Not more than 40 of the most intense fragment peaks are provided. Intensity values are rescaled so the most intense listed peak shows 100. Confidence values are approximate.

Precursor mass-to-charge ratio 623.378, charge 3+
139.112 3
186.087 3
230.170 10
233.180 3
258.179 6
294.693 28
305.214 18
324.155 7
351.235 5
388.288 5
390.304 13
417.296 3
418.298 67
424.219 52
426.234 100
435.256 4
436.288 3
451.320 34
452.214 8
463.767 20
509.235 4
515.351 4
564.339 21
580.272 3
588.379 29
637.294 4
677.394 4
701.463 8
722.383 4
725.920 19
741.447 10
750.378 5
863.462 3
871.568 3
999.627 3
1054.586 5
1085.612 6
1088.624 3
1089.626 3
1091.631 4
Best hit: [TMTpro]-LPPEQGAGLLHK[TMTpro] (firm, 99%)
Mods: a TMTpro tag on the N-terminus and a TMTpro tag on K12
Calculated monoisotopic mass: 1867.1177 Da
Matched intensity: 52%
Cleavages seen: 9 of 11
Protein match: COMM domain containing 8 (Commd8, F7EMP1)
Residues: 15-26
Species: Rattus norvegicus
What each peak is: 186.087 = internal QG, 294.693 = y2 2+, 305.214 = cleaved tag, 324.155 = internal PPE, 351.235 = y3 2+, 390.304 = a1, 418.298 = b1, 436.288 = y5 2+, 451.320 = y1, 452.214 = internal PPEQ, 509.235 = internal PPEQG, 515.351 = b2, 580.272 = internal PPEQGA, 588.379 = y2, 677.394 = y10 2+, 701.463 = y3, 725.920 = y11 2+, 741.447 = b4, 871.568 = y5, 999.627 = y7, 1054.586 = b8

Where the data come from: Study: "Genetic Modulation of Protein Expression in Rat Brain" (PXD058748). In terms of species, the sample is from Rattus norvegicus. Experimental condition: material: whole brain. The peptides result from digestion with trypsin. The spectra come from Orbitrap Fusion, and fragmentation was by HCD.